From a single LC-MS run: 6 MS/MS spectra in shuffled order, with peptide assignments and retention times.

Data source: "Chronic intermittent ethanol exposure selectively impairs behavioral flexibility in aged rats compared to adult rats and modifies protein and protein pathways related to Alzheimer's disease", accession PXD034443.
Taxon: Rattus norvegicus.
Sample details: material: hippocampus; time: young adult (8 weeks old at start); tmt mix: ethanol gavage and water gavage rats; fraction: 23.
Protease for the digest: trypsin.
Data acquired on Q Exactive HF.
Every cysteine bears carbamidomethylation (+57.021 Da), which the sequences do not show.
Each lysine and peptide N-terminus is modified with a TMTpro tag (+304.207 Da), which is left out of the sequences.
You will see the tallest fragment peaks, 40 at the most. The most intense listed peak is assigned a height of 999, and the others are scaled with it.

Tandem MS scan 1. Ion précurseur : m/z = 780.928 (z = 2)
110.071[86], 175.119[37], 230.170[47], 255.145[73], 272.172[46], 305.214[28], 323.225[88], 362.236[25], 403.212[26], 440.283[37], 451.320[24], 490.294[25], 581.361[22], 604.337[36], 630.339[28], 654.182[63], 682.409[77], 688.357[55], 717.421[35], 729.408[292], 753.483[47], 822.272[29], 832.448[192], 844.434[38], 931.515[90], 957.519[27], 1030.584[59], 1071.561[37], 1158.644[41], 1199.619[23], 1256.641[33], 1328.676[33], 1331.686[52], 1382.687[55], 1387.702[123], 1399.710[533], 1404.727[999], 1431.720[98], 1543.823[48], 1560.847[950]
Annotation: y1 175.119, y2 272.172, y3 403.212, y5 630.339, y6 729.408, y7 844.434, y8 957.519, y9 1071.561, y10 1199.619, b1 362.236, b2 490.294, b3 604.337, b4 717.421, b5 832.448, b6 931.515, b7 1030.584, b8 1158.644, y2-NH3 255.145, p 1560.847, whole tag 305.214
Proposed peptide: GQNLDVVQMPR - 0.99
RT: 56.8 min

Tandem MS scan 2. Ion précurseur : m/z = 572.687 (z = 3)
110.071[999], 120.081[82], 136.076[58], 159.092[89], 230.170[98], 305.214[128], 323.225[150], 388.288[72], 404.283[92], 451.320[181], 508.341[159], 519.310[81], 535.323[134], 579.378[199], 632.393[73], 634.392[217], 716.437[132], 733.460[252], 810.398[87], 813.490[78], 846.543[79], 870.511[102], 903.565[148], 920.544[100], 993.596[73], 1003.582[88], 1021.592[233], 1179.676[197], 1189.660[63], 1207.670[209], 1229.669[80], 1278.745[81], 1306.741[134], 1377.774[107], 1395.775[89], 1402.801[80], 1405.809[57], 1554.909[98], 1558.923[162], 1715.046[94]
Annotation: y1 451.320, y2 508.341, y3 579.378, y4 716.437, y5 813.490, y6 870.511, b1 404.283, b2 535.323, b3 634.392, b4 733.460, b5 846.543, b6 903.565, H immonium 110.071, whole tag 305.214
Proposed peptide: VMVVLGPHAGK - 0.99
RT: 58.3 min

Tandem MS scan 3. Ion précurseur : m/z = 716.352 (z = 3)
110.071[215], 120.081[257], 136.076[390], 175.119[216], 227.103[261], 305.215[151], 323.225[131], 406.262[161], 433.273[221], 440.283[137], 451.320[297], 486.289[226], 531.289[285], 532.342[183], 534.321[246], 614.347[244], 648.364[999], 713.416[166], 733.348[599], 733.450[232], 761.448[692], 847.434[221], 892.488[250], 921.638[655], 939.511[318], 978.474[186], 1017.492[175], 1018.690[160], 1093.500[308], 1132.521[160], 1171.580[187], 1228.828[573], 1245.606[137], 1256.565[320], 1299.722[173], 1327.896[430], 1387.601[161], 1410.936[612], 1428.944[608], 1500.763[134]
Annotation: y1 175.119, y4 531.289, y6 733.348, b1 406.262, b2 534.321, b3 648.364, b4 761.448, b5 892.488, a4 733.450, Y immonium 136.076, whole tag 305.215
Proposed peptide: TQNIMYDMISDLNER - 0.99
RT: 91.7 min

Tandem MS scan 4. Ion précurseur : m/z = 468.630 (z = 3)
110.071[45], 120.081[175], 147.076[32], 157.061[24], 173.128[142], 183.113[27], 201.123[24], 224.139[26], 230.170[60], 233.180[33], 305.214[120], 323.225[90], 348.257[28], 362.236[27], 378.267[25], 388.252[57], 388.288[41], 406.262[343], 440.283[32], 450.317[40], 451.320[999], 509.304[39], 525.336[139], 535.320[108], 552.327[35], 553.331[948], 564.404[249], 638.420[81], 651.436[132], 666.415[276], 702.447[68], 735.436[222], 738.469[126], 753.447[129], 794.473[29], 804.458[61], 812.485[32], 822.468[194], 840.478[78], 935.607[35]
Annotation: y1 451.320, y2 564.404, y3 651.436, y4 738.469, b1 406.262, b2 553.331, b3 666.415, b4 753.447, b5 840.478, b2-H2O 535.320, b4-H2O 735.436, b5-H2O 822.468, a1 378.267, a2 525.336, a3 638.420, a5 812.485, internal LS-CO 173.128, internal LS-H2O 183.113, internal LS 201.123, F immonium 120.081, whole tag 305.214
Proposed peptide: TFLSSLK - 0.99
RT: 72.2 min

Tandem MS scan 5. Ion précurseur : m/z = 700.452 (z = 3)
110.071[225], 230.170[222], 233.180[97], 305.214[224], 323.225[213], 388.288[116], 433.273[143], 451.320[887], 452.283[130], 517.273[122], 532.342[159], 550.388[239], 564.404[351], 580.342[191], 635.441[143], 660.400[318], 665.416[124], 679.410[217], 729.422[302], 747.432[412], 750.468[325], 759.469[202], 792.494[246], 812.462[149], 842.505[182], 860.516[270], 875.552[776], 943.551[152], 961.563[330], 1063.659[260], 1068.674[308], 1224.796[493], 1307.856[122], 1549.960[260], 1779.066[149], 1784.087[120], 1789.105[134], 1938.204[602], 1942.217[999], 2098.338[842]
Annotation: y1 451.320, y2 550.388, y3 665.416, y5 875.552, y6 1307.856, b1 452.283, b2 580.342, b3 679.410, b4 792.494, b5 1224.796, b8 1549.960, whole tag 305.214
Proposed peptide: FQVLKPLDVK - 0.99
RT: 75.1 min

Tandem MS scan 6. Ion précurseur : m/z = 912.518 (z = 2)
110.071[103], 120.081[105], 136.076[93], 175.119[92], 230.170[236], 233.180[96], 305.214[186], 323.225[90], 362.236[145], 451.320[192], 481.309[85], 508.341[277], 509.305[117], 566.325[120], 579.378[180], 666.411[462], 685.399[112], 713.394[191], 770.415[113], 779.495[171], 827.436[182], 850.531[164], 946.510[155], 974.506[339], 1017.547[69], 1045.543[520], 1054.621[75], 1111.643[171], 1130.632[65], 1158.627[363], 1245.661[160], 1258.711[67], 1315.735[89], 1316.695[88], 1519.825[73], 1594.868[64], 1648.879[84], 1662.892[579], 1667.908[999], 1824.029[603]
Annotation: y1 451.320, y2 508.341, y3 579.378, y4 666.411, y5 779.495, y6 850.531, y8 1054.621, y9 1111.643, y10 1258.711, y11 1315.735, b1 362.236, b2 509.305, b3 566.325, b4 713.394, b5 770.415, b6 827.436, b7 974.506, b8 1045.543, b9 1158.627, b10 1245.661, b11 1316.695, a2 481.309, a4 685.399, a7 946.510, a8 1017.547, a9 1130.632, p 1824.029, F immonium 120.081, whole tag 305.214
Proposed peptide: GFGFGGFAISAGK - 0.99
RT: 85.7 min